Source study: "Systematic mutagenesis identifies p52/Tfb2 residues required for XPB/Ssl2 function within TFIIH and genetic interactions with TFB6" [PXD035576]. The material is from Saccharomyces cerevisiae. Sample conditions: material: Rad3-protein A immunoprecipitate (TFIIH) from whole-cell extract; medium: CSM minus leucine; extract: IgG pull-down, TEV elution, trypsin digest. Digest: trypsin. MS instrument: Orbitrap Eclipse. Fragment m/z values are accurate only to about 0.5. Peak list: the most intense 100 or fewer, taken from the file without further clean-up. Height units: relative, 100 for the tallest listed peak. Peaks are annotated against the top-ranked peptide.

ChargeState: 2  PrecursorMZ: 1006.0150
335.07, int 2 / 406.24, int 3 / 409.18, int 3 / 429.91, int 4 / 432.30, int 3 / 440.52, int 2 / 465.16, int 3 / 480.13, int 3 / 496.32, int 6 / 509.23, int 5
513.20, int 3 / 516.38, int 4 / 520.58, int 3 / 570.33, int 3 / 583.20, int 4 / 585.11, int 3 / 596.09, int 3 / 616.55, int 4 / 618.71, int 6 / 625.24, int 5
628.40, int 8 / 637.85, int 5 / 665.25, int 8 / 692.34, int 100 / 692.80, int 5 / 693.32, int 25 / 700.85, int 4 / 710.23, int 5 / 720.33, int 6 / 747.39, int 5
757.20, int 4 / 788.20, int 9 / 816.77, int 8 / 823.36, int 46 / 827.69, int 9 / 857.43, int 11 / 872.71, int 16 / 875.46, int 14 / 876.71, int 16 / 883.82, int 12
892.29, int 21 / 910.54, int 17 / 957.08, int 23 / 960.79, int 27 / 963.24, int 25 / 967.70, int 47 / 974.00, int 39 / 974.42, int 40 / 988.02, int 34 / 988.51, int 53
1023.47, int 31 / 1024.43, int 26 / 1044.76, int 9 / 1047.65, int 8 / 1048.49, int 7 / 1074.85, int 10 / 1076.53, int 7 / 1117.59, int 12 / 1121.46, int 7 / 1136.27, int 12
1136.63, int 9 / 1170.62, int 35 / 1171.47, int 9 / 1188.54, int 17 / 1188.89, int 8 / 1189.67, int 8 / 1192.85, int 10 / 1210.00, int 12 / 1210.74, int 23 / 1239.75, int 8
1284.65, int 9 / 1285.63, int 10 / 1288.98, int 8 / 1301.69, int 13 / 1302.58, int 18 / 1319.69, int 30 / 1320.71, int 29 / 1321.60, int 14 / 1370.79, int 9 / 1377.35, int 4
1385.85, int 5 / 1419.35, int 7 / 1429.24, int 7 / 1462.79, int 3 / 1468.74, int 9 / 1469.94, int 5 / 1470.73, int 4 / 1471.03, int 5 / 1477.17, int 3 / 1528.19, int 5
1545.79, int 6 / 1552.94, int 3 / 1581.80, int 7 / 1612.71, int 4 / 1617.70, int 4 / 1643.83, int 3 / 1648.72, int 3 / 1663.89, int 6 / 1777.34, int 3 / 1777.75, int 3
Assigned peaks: 496.32 (y4) | 692.34 (y6 +PV) | 823.36 (y7 +M) | 1023.47 (y9 +SL) | 1136.63 (y10 +I) | 1468.74 (y13 +GQF) | 1581.80 (y14 +L) | 875.46 (b8) | 988.51 (b9 +I) | 1188.54 (b11 +SL) | 1319.69 (b12 +M) | 1777.75 (b16) | 583.20 (b6-NH3) | 857.43 (b8-H2O) | 1170.62 (b11-H2O) | 1301.69 (b12-H2O) | 1302.58 (b12-NH3) | 1047.65 (a10) | 1171.47 (b11-H2O isotope) | 1320.71 (b12 isotope) | 1469.94 (y13 isotope)
Top hit: SLTQLGQFISLMPVM[+15.9949]DSK, good, 90%
Formula: C88H147N21O28S2
Monoisotopic mass: 2010.0166 Da
Precursor mass error: -0.6 ppm
Backbone bonds with an ion: 8 of 17
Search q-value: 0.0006
Observed mass: 2010.015 Da
Residues the ladder does not order: S1-Q4, G6-F8, S10-L11, P13-V14, M15-D16, S17-K18